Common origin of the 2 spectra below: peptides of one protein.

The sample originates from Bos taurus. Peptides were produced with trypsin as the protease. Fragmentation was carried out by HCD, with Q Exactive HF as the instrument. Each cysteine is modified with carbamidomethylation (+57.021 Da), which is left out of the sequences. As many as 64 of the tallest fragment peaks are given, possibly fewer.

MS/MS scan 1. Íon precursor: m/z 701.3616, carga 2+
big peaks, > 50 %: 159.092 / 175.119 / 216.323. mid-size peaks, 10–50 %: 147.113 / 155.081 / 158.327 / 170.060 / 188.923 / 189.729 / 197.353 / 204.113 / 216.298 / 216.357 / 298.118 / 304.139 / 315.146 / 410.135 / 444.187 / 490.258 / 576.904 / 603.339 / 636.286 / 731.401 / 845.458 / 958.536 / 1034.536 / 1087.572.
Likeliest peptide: WQELNQLTVDR (confidence 0.99)
Labelled peaks:
- immonium W, 159.092
- y1, 175.119
- b2-NH3, 298.118
- b2, 315.146
- b3, 444.187
- y4, 490.258
- y5, 603.339
- y6, 731.401
- y7, 845.458
- y8, 958.536
- y9, 1087.572

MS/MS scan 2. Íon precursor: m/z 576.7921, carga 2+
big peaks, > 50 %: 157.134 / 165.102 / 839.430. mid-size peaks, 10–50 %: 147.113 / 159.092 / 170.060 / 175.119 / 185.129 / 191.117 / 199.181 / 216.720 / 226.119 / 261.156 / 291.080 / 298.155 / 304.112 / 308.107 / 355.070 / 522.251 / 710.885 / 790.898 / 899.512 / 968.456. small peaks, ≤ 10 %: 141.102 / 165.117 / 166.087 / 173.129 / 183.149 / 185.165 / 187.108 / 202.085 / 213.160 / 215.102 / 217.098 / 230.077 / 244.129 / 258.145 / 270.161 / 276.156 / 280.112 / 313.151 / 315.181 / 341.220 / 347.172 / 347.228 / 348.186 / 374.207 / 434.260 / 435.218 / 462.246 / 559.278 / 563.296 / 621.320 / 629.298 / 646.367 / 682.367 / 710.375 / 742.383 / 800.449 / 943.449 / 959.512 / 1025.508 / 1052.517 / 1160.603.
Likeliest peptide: AIEEFESSLK (confidence 0.99)
Labelled peaks:
- y1, 147.113
- a2, 157.134
- b2, 185.129
- int. ESS, 304.112
- y6-NH3^2+, 347.172
- y3, 347.228
- y4, 434.260
- y5, 563.296
- y6, 710.375
- y7, 839.430
- y8, 968.456
Another precursor seems to contribute: FCGTFRPGALVSSSNK (3+, m/z 576.62): y2 261.156, b2 308.107, y3 348.186, y4 435.218, y5 522.251, y6 621.320, y10 959.512

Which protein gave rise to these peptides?
Dystonin (DST, A0AAA9SCC2).